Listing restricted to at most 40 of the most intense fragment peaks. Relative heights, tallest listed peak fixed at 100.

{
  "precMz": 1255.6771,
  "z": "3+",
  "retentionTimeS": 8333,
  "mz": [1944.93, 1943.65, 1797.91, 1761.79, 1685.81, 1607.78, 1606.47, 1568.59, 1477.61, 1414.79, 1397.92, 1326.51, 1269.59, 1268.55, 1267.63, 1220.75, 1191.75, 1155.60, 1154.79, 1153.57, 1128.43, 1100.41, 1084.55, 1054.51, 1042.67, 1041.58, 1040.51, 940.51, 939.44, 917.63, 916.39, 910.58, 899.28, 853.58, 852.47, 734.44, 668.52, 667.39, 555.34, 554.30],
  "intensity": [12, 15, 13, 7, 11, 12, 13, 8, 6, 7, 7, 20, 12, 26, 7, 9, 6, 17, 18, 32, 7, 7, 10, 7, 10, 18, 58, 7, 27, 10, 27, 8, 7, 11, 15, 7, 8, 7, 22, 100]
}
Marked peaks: 554.30 = y5, 667.39 = y6, 852.47 = y8, 939.44 = y9, 1040.51 = y10, 1153.57 = y11, 1220.75 = y23++, 916.39 = b9, 1084.55 = b11, 1268.55 = b13, 1606.47 = b32++, 1761.79 = b35++, 1568.59 = y15 or b16-NH3, 555.34 = y5 isotope, 940.51 = y9 isotope, 1041.58 = y10 isotope, 1269.59 = b13 isotope
Suggested sequence: SKTIATENAPAAIGPYVQGVDLGNMIITSGQIPVNPK
Conf.: high, 90%
Calculated mass: 3763.9819 Da
Precursor error: +7.3 ppm
Bonds covered: 11 of 36
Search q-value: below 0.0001
Protein match: 2-iminobutanoate/2-iminopropanoate deaminase (ridA, P0AF93)
Protein positions: 2-38
Species: Escherichia coli
Neutral mass: 3764.009 Da

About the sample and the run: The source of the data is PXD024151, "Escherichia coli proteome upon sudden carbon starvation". Sample origin: Escherichia coli. Experimental condition: material: cells. Enzyme: trypsin. The instrument in this experiment was LTQ Orbitrap Elite; ions were fragmented by CID. Fragment masses are of low resolution, good to about 0.5 m/z.